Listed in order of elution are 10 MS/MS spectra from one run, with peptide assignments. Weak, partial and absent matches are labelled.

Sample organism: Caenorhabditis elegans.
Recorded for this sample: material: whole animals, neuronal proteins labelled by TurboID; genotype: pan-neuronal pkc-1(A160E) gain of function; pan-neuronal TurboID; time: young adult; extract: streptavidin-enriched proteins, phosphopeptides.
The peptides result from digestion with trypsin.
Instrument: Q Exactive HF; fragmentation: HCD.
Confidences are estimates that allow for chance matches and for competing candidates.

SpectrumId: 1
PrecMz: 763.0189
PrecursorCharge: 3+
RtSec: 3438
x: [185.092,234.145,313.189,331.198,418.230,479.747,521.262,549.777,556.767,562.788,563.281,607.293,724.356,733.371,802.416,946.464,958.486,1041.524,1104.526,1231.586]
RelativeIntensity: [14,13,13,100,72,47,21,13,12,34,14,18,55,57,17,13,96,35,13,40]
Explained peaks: {"185.092": "internal-SP", "234.145": "y2+", "313.189": "y3-H2O+", "331.198": "y3+", "418.230": "y4+", "479.747": "y9++", "521.262": "y10-H3PO4++", "733.371": "y7+", "802.416": "b7+", "946.464": "b9+", "958.486": "y9+", "1041.524": "y10-H3PO4+", "1231.586": "b12-H3PO4+"}
ID: KRTESEASGTTT(ph)PQSEVSPSK 0.65 / KRTESEASGT(ph)TTPQSEVSPSK 0.10 / KRTESEASGTT(ph)TPQSEVSPSK 0.05
Observed mass: 2286.035 Da

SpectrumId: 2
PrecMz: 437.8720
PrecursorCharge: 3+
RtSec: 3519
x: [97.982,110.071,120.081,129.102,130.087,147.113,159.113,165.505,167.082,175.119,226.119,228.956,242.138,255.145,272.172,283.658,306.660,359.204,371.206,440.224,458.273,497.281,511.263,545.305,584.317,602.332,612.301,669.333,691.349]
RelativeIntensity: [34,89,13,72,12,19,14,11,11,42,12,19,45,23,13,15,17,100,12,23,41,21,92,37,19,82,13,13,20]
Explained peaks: {"175.119": "y1+", "255.145": "y2-NH3+", "272.172": "y2+", "306.660": "b6-H3PO4++", "359.204": "y3+", "371.206": "b3+", "440.224": "b4-H3PO4+", "458.273": "y4+", "511.263": "b5-H3PO4+", "545.305": "y5+", "584.317": "y6-H2O+", "602.332": "y6+", "669.333": "b7-H3PO4+"}
ID: RVDS(ph)ATGSVSPR 0.98
Observed mass: 1310.594 Da

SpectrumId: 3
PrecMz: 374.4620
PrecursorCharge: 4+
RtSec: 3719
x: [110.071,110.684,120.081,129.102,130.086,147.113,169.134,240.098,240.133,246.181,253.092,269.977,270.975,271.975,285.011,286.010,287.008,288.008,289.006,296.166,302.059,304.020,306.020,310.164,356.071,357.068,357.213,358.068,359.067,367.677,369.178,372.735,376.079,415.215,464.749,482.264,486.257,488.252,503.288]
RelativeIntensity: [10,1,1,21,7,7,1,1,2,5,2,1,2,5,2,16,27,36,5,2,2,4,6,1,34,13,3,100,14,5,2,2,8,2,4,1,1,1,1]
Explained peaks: {"110.071": "immonium H", "129.102": "y1-H2O+", "130.086": "y1-NH3+", "147.113": "y1+", "240.133": "b2-NH3+", "246.181": "y2+", "310.164": "b5-NH3++", "357.213": "y3-H2O+", "367.677": "b6-NH3++", "369.178": "b3-NH3+", "372.735": "y6++", "482.264": "b4-NH3+", "486.257": "y4-NH3+", "503.288": "y4+"}
ID: KQELHDLKQEVK 0.90
Observed mass: 1493.819 Da

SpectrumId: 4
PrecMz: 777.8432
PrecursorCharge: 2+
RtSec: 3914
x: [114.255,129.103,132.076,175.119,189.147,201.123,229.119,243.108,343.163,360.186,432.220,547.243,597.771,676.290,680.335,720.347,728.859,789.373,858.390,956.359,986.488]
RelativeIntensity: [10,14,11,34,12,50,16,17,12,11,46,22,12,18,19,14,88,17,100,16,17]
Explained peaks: {"175.119": "y1+", "201.123": "a2+", "229.119": "b2+", "243.108": "internal-NQ", "343.163": "b3+", "432.220": "y3+", "547.243": "y4+", "676.290": "y5+", "728.859": "precursor-H3PO4++", "789.373": "y6+", "858.390": "y7-H3PO4+", "986.488": "y8-H3PO4+"}
ID: DLNQKS(ph)IEDQER 0.99
Observed mass: 1553.672 Da

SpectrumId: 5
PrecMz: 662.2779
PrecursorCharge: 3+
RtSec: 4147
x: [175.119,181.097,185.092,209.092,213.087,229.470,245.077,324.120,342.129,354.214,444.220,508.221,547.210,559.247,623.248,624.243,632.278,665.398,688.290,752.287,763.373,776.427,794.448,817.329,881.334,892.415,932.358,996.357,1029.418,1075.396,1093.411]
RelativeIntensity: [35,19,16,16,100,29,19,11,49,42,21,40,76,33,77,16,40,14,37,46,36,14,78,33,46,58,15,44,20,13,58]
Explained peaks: {"175.119": "y1+", "185.092": "internal-PD-CO", "213.087": "internal-PD", "245.077": "internal-DE", "324.120": "internal-EPD-H2O", "342.129": "internal-EPD", "354.214": "b4-H3PO4+", "444.220": "y4-CH4SO+", "508.221": "y4+", "547.210": "y9++", "559.247": "y5-CH4SO+", "623.248": "y5+", "632.278": "b6-H2O+", "665.398": "b7-H3PO4+", "688.290": "y6-CH4SO+", "752.287": "y6+", "763.373": "b7+", "794.448": "b8-H3PO4+", "817.329": "y7-CH4SO+", "881.334": "y7+", "892.415": "b8+", "932.358": "y8-CH4SO+", "996.357": "y8+", "1029.418": "y9-CH4SO+", "1075.396": "y9-H2O+", "1093.411": "y9+"}
ID: KAAT(ph)PTLEPDEEDAM(ox)DR 0.98
Observed mass: 1983.812 Da

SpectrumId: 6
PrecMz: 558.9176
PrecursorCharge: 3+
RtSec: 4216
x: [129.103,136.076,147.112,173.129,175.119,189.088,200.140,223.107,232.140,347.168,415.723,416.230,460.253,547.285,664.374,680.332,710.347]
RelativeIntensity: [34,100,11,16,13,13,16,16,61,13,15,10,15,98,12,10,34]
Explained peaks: {"136.076": "immonium Y", "175.119": "y1+", "189.088": "internal-TS", "200.140": "b2+", "232.140": "y2+", "347.168": "y3+", "460.253": "y4+", "547.285": "y5+", "710.347": "y6+"}
ID: AKS(ph)PEPTSSYSLDGR 0.55 / AKSPEPTS(ph)SYSLDGR 0.20 / AKSPEPT(ph)SSYSLDGR 0.15 / AKSPEPTSS(ph)YSLDGR 0.10
Observed mass: 1673.731 Da

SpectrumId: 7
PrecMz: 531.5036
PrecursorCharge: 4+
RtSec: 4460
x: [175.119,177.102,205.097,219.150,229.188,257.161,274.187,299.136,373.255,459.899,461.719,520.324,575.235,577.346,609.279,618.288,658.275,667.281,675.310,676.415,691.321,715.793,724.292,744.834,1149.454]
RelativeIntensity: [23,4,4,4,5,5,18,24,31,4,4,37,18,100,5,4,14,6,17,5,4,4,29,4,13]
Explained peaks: {"175.119": "y1+", "177.102": "internal-GF-CO", "205.097": "internal-GF", "257.161": "y2-NH3+", "274.187": "y2+", "299.136": "internal-PSN", "373.255": "y3+", "461.719": "b9-H3PO4++", "520.324": "y4+", "575.235": "b10++", "577.346": "y5+", "618.288": "b12-H3PO4++", "658.275": "b12-H2O++", "667.281": "b12++", "675.310": "b13-H3PO4++", "676.415": "y6+", "724.292": "b13++", "1149.454": "b10+"}
ID: SKKDS(ph)GEHAEPSNVGFVVR 0.70 / S(ph)KKDSGEHAEPSNVGFVVR 0.30
Observed mass: 2121.985 Da

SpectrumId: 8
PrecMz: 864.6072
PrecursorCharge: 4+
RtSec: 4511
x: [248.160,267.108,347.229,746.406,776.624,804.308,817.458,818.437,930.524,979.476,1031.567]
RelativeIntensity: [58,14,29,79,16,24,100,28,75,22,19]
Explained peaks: no ion series assigned
ID: unidentified
Observed mass: 3454.400 Da

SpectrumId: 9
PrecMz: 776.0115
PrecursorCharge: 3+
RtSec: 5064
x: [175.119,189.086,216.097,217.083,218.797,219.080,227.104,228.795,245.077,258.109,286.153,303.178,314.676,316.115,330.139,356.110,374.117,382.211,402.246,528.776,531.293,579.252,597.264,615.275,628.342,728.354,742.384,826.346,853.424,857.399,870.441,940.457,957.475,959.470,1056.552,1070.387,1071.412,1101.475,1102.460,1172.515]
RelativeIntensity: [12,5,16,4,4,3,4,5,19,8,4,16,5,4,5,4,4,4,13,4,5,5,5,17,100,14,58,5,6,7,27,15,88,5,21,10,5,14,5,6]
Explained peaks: {"175.119": "y1+", "189.086": "b2+", "216.097": "internal-SQ", "217.083": "internal-ED-CO", "227.104": "internal-PE", "245.077": "internal-ED", "258.109": "b3-H3PO4+", "286.153": "y2-NH3+", "303.178": "y2+", "314.676": "y5++", "316.115": "internal-DEA", "330.139": "internal-SQN", "356.110": "internal-EDE-H2O", "374.117": "internal-EDE", "402.246": "y3+", "528.776": "y9++", "531.293": "y4+", "615.275": "b8-H3PO4+", "628.342": "y5+", "728.354": "b9-H3PO4+", "742.384": "y6+", "826.346": "b9+", "853.424": "y7-NH3+", "857.399": "b10-H3PO4+", "870.441": "y7+", "940.457": "y8-NH3+", "957.475": "y8+", "1056.552": "y9+", "1101.475": "b12-H3PO4+", "1172.515": "b13-H3PO4+"}
ID: STS(ph)AASGAIEDEAVSQNPEVQR 0.45 / STSAAS(ph)GAIEDEAVSQNPEVQR 0.45
Observed mass: 2325.013 Da

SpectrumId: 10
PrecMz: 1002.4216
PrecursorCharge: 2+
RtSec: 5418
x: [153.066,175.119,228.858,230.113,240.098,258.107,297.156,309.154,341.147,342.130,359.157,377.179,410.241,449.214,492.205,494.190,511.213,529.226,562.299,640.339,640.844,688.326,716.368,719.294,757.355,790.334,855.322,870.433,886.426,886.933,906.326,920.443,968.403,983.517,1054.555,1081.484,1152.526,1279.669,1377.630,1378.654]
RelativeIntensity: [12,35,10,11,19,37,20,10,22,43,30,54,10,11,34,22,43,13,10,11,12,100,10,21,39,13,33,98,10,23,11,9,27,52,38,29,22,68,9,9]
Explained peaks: {"175.119": "y1+", "230.113": "a2+", "240.098": "b2-H2O+", "258.107": "b2+", "297.156": "internal-PQA", "341.147": "b3-H2O+", "342.130": "b3-NH3+", "359.157": "b3+", "377.179": "y3+", "410.241": "internal-PQAI", "492.205": "y4+", "529.226": "b5-H3PO4+", "640.339": "y12-H3PO4++", "640.844": "y12-H3PO4++ M+1", "688.326": "y6+", "757.355": "y7-H3PO4+", "855.322": "y7+", "870.433": "y8-H3PO4+", "906.326": "b8-NH3+", "968.403": "y8+", "983.517": "y9-H3PO4+", "1054.555": "y10-H3PO4+", "1081.484": "y9+", "1152.526": "y10+", "1279.669": "y12-H3PO4+", "1377.630": "y12+"}
ID: QETST(ph)PQAILS(ph)PVDSDR 0.65 / QETS(ph)TPQAILS(ph)PVDSDR 0.35
Observed mass: 2002.829 Da